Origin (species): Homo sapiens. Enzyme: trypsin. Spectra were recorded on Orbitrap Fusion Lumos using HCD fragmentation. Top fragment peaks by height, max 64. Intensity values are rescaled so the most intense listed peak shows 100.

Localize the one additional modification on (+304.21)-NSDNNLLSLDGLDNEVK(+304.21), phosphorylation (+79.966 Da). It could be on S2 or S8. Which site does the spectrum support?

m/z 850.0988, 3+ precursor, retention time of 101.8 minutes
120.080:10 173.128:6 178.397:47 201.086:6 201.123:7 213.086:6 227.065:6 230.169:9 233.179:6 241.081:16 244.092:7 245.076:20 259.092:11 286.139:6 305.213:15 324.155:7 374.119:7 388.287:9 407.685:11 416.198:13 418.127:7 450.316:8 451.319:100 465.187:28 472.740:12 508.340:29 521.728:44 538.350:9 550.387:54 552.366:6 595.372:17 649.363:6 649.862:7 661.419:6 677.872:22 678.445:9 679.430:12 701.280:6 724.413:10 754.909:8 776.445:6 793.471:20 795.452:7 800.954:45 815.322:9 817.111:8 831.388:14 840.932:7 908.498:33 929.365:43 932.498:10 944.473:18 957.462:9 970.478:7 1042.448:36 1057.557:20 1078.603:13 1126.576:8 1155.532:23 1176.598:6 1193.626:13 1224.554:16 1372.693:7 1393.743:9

The modification must be on S2, not on S8, to fit b(5) at 929.365, b(6) at 1042.448 and b(7) at 1155.532. The site turns out to be S2: (+304.21)-NS(+79.97)DNNLLSLDGLDNEVK(+304.21).

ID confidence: 99%
Peaks accounted for: 173.13: int LS-CO, 201.12: int LS, 244.09: int NE, 286.14: int LDG, 305.21: tag ion, 451.32: y(1), 550.39: y(2), 661.42: y(3)-H2O, 679.43: y(3), 701.28: b(3), 776.45: y(4)-NH3, 793.47: y(4), 815.32: b(4), 831.39: b(5)-H3PO4, 908.50: y(5), 929.37: b(5), 944.47: b(6)-H3PO4, 1042.45: b(6), 1057.56: b(7)-H3PO4, 1078.60: y(7), 1155.53: b(7), 1176.60: y(8)-NH3, 1193.63: y(8), 1224.55: b(8)-H2O, 1372.69: b(10)-H3PO4, 1393.74: y(10)